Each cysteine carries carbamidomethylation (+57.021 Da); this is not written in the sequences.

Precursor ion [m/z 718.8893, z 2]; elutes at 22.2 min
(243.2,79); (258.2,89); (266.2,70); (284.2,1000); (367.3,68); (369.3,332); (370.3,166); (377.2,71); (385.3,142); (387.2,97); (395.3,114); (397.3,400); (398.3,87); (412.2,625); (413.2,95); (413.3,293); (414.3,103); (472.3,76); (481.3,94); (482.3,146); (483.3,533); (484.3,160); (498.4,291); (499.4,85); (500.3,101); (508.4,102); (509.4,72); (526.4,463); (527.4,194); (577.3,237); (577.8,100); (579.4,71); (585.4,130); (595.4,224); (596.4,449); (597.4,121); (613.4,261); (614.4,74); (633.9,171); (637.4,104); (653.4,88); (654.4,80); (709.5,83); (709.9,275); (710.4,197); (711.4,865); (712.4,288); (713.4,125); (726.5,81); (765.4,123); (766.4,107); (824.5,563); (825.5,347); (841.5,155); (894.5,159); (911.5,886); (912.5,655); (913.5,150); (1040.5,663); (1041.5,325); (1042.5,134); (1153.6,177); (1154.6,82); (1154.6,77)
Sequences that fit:
* QFHKNEQIKHK, probability 0.99
Mods: none
Precursor error: -3.0 ppm
Intensity explained: 25%
Backbone bonds with an ion: 4 of 10
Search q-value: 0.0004
Protein's organism: Saccharomyces cerevisiae
Observed mass: 1435.764 Da
Order taken from the database: Q1-H3, K4-E6, Q7-I8, H10-K11
Peak assignments: 284.2 (y2), 412.2 (y3), 413.3 (b3), 709.9 (precursor-H2O++), 577.3 (b9++), 1153.6 (b9), 894.5 (b7-H2O), 385.3 (a3), 395.3 (b3-H2O or y3-NH3), 637.4 (b5-H2O), 414.3 (b3 M+1), 508.4 (y4-NH3), 258.2 (b2-H2O), 653.4 (y5), 1154.6 (b9 M+1), 266.2 (y2-H2O)

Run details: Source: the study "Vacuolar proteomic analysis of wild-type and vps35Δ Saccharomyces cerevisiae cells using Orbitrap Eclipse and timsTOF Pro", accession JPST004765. The origin of the sample is Saccharomyces cerevisiae. The enzyme used for digestion was trypsin. Fragment m/z values are accurate only to about 0.5.